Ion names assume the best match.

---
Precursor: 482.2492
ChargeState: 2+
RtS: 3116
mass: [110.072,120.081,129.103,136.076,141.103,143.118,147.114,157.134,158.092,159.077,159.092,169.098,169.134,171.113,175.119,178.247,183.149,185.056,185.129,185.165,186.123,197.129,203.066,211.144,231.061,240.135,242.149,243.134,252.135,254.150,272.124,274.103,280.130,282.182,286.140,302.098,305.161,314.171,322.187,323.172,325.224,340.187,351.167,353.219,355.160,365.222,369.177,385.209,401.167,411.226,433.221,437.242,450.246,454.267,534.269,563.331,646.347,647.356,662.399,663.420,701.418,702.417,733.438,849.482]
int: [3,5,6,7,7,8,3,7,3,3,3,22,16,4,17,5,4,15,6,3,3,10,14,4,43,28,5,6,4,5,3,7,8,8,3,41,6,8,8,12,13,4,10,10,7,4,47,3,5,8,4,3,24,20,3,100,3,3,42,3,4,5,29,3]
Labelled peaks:
* 175.119 = y1
* 322.187 = y2
* 450.246 = y3
* 563.331 = y4
* 662.399 = y5
* 733.438 = y6
* 231.061 = b2
* 302.098 = b3
* 401.167 = b4
* 158.092 = y1-NH3
* 305.161 = y2-NH3
* 433.221 = y3-NH3
* 203.066 = a2
* 274.103 = a3
* 143.118 = int. AV-CO
* 171.113 = int. AV
* 242.149 = int. IQ
* 286.140 = int. DAV
* 120.081 = F immonium
Proposed sequence: DDAVIQFR - 99%
Modified residues: none
Elemental formula: C42H66N12O14
Calculated monoisotopic mass: 962.4821 Da
Backbone bonds with an ion: 6 of 7
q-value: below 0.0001

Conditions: Sample source (organism): Moorella thermoacetica ATCC 39073. Conditions of this sample: strain: ATCC 39073. Proteolytic enzyme: trypsin. MS2 spectra: HCD, acquired on Orbitrap Fusion Lumos.